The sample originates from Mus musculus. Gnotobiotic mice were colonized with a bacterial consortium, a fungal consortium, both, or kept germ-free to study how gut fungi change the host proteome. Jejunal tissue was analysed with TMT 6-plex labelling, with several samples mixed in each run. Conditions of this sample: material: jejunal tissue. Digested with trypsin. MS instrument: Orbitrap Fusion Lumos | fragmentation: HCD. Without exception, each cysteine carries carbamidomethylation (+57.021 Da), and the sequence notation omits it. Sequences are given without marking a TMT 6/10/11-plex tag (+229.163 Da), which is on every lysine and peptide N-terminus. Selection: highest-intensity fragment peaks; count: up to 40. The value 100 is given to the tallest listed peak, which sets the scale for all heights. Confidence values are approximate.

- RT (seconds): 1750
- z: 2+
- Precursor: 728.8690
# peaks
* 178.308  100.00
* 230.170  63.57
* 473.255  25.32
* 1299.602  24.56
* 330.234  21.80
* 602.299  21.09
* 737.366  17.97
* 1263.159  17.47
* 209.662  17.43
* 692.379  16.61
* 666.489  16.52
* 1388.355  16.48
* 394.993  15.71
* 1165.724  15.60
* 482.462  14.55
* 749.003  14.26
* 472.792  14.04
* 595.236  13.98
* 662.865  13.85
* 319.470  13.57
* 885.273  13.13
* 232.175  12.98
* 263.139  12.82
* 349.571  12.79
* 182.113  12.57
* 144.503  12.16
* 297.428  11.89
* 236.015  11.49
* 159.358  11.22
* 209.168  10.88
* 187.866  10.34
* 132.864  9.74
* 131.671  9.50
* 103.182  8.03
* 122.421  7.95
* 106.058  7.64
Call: QDEYGDSGK (tentative)
Observed mass: 1455.723 Da
Fragment ions:
y5: 692.379
b2: 473.255
b3: 602.299
a1: 330.234
whole tag: 230.170